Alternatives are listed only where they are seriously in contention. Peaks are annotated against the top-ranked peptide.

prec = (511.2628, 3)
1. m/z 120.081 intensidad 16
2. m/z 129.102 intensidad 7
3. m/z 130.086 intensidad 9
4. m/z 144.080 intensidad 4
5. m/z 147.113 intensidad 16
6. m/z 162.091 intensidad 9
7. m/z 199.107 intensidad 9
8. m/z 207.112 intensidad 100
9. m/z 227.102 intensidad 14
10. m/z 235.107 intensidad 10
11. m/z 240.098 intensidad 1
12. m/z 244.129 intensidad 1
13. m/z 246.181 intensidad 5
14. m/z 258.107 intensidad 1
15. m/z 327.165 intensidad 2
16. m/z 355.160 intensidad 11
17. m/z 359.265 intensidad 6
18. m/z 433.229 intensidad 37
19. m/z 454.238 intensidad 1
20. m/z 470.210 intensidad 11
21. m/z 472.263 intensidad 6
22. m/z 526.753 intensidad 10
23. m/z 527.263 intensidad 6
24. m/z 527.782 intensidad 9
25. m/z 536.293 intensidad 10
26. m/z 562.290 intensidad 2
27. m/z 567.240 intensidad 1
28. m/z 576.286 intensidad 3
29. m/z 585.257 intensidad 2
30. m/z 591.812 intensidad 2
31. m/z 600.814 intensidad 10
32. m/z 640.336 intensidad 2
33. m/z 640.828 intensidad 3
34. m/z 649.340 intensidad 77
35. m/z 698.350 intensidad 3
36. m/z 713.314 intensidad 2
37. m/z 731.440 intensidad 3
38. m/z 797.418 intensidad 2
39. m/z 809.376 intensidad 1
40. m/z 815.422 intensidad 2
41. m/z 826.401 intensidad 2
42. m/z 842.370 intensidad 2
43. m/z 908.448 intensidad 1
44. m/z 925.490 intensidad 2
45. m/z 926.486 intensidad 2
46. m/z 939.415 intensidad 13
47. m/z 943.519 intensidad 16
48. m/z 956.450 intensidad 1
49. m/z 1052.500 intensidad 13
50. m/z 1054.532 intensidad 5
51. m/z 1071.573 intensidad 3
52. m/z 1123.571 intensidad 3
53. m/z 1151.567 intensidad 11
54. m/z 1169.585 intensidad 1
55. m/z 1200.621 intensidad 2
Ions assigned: 147.113 is y1 | 246.181 is y2 | 359.265 is y3 | 731.440 is y6 | 943.519 is y8 | 472.263 is y8 2+ | 1071.573 is y9 | 536.293 is y9 2+ | 1200.621 is y10 | 600.814 is y10 2+ | 649.340 is y11 2+ | 433.229 is y11 3+ | 235.107 is b2 | 129.102 is y1-H2O | 130.086 is y1-NH3 | 926.486 is y8-NH3 | 527.782 is y9-NH3 2+ | 591.812 is y10-H2O 2+ | 640.336 is y11-H2O 2+ | 640.828 is y11-NH3 2+ | 207.112 is a2 | 199.107 is PE-CO internal | 227.102 is PE internal | 240.098 is EQ-H2O internal | 258.107 is EQ internal | 355.160 is PEQ internal | 567.240 is PEQPD internal | 585.257 is PDRTD internal | 698.350 is PDRTDL internal | 120.081 is imm. F
First choice: SFPEQPDRTDLVK, probability 0.99
Theoretical neutral mass: 1530.7678 Da | Mass error: -0.8 ppm | Bond coverage: 8 of 12 | From protein: DEP domain-containing protein 7 (DEPDC7, Q96QD5) | Species: Homo sapiens | Observed mass: 1530.767 Da

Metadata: Species of origin: Homo sapiens. enzyme=trypsin. These are HCD spectra.